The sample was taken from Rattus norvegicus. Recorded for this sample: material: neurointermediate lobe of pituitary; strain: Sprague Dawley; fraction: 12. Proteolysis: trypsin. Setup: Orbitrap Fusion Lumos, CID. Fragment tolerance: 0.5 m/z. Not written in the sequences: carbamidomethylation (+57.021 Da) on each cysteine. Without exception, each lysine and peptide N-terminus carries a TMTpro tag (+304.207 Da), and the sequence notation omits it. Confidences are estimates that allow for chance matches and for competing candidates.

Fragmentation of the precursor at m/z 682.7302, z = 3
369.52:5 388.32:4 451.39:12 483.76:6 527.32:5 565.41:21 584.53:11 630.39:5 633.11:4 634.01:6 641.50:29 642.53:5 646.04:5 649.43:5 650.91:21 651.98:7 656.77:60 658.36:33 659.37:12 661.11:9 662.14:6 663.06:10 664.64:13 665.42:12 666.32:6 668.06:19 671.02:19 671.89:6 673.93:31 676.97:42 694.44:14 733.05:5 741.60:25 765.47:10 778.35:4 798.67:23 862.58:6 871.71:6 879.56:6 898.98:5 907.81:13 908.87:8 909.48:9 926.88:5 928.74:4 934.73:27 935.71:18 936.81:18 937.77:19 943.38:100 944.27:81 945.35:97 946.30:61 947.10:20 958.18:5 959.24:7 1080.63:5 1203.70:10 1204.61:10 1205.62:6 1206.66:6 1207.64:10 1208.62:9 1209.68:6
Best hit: KTQSNNAENK (confidence 99%)
Modified residues: only the fixed ones | Calculated mass: 2045.1687 Da | Cleavages seen: 8 of 9 | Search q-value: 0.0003 | Protein's organism: Rattus norvegicus | Precursor neutral mass: 2045.169 Da | Order not fixed by the main ion series: T2-Q3
Peak assignments: 641.50 is b6(2+), 741.60 is b8(2+), 798.67 is b9(2+), 565.41 is y2, 668.06 is b7-H2O(2+), 694.44 is y3, 451.39 is y1, 584.53 is b5(2+), 765.47 is y4, 879.56 is y5, 1080.63 is y7, 369.52 is b1(2+), 527.32 is b4(2+)